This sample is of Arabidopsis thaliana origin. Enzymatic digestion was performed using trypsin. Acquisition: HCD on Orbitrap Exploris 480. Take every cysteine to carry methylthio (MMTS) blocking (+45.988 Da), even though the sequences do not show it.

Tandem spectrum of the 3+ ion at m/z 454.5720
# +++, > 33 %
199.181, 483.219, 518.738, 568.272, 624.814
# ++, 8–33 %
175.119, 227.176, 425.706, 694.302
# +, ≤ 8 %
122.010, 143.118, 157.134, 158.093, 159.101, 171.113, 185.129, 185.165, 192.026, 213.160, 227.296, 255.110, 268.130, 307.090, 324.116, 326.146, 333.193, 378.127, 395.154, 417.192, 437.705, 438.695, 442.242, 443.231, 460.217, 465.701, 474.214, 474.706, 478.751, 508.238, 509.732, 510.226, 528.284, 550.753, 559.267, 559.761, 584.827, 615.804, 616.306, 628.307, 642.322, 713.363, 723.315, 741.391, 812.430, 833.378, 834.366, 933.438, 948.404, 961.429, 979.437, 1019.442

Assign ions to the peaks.
175.119 is y(1) +R | 324.116 is y(2) +C | 395.154 is y(3) +A | 508.238 is y(4) +I | 694.302 is y(6) +GE | 425.706 is y(7)++ +R | 483.219 is y(8)++ +N[Deamidated] | 518.738 is y(9)++ +A | 568.272 is y(10)++ +V | 624.814 is y(11)++ +L | 227.176 is b(2) +IL | 158.093 is y(1)-NH3 | 307.090 is y(2)-NH3 | 378.127 is y(3)-NH3 | 833.378 is y(7)-NH3 | 417.192 is y(7)-NH3++ | 948.404 is y(8)-NH3 | 474.214 is y(8)-H2O++ | 474.706 is y(8)-NH3++ | 1019.442 is y(9)-NH3 | 509.732 is y(9)-H2O++ | 510.226 is y(9)-NH3++ | 559.267 is y(10)-H2O++ | 559.761 is y(10)-NH3++ | 615.804 is y(11)-H2O++ | 616.306 is y(11)-NH3++ | 199.181 is a(2) | 143.118 is int VA-CO | 157.134 is int IA-CO | 171.113 is int VA | 185.129 is int IA | 185.165 is int LV-CO | 213.160 is int LV | 442.242 is int VAN[Deamidated]R

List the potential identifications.
ILVAN[Deamidated]RGEIACR
Reliability: near certain, 99%
Competing matches: -

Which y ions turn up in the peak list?
y1, y2, y3, y4, y6, y7, y8, y9, y10 and y11.